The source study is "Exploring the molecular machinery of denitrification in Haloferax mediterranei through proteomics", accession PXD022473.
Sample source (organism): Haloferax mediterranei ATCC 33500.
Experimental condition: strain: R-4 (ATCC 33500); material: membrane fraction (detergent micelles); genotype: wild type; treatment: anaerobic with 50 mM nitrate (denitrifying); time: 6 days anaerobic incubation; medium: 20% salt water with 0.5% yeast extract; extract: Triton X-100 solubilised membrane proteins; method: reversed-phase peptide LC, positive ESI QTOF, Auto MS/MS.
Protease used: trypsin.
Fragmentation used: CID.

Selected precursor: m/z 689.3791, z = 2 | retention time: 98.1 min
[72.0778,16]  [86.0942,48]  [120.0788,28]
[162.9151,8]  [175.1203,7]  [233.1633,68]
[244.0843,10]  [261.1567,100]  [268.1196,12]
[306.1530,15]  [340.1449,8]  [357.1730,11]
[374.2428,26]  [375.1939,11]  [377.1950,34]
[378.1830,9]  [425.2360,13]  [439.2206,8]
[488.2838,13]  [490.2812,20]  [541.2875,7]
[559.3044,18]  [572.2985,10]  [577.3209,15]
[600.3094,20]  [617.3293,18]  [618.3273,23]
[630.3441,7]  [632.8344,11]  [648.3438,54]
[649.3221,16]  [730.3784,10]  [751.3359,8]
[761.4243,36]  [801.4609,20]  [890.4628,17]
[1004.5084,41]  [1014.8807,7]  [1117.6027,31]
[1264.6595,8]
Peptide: IFINEIASLAMR
Confidence: 99%
Modified residues: none
Precursor error: -3.6 ppm
Intensity explained: 77%
Bonds covered: 10 of 11
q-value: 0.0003
Measured neutral mass: 1376.744 Da
Residues whose order the peaks leave open: A10-M11
Marked peaks:
[72.0778,16](n/a)  [86.0942,48](L/I immonium)  [120.0788,28](F immonium)
[162.9151,8](n/a)  [175.1203,7](y1)  [233.1633,68](a2)
[244.0843,10](n/a)  [261.1567,100](b2)  [268.1196,12](n/a)
[306.1530,15](n/a)  [340.1449,8](n/a)  [357.1730,11](int(INE))
[374.2428,26](b3)  [375.1939,11](n/a)  [377.1950,34](y3)
[378.1830,9](n/a)  [425.2360,13](n/a)  [439.2206,8](n/a)
[488.2838,13](b4)  [490.2812,20](y4)  [541.2875,7](n/a)
[559.3044,18](y10++)  [572.2985,10](n/a)  [577.3209,15](y5)
[600.3094,20](b5-NH3)  [617.3293,18](b5)  [618.3273,23](n/a)
[630.3441,7](y6-H2O)  [632.8344,11](y11++)  [648.3438,54](y6)
[649.3221,16](n/a)  [730.3784,10](n/a)  [751.3359,8](n/a)
[761.4243,36](y7)  [801.4609,20](b7)  [890.4628,17](y8)
[1004.5084,41](y9)  [1014.8807,7](n/a)  [1117.6027,31](y10)
[1264.6595,8](y11)